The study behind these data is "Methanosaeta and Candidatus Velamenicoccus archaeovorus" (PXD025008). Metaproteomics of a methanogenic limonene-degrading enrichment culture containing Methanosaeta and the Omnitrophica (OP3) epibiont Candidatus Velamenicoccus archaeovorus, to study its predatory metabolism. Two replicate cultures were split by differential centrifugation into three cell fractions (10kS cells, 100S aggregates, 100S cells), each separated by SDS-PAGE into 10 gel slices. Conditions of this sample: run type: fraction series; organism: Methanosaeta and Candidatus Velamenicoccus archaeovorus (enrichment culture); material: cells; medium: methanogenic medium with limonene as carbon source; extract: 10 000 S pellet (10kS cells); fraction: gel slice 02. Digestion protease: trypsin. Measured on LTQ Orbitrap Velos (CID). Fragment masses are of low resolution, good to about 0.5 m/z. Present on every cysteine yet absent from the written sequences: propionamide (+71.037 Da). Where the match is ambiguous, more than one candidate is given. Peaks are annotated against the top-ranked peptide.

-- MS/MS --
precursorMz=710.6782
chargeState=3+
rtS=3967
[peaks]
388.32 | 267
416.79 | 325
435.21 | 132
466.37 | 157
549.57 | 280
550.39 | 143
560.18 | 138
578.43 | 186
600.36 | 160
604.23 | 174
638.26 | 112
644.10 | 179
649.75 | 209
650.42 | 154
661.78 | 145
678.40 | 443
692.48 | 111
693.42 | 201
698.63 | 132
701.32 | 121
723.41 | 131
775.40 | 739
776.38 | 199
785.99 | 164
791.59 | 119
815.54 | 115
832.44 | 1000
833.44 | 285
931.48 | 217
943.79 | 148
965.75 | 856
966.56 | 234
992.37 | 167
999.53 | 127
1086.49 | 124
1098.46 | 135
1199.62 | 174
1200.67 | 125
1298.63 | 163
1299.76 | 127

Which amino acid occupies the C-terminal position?
Arginine, written R.

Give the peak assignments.
- 832.44: y7
- 965.75: y16 2+
- 775.40: y6
- 678.40: y5
- 416.79: y7 2+
- 833.44: y7 isotope
- 388.32: y6 2+
- 931.48: y8
- 649.75: b11 2+
- 604.23: y10 2+
- 1199.62: b10
- 785.99: y13 2+
- 1298.63: b11
- 600.36: b10 2+
- 466.37: y8 2+
- 560.18: b5
- 435.21: y3
- 723.41: b6
- 1299.76: b11 isotope
- 1200.67: b10 isotope
- 1086.49: b9
- 791.59: b14 2+

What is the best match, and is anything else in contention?
AEPYVYAEYLVGPENPYR, 99%

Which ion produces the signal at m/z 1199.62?
The ion observed at m/z 1199.62 is b10. It represents the first 10 residues (AEPYVYAEYL), charge 1+.

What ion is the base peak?
The ion y7 gives the peak at m/z 832.44; it corresponds to the last 7 residues (GPENPYR), charge 1+.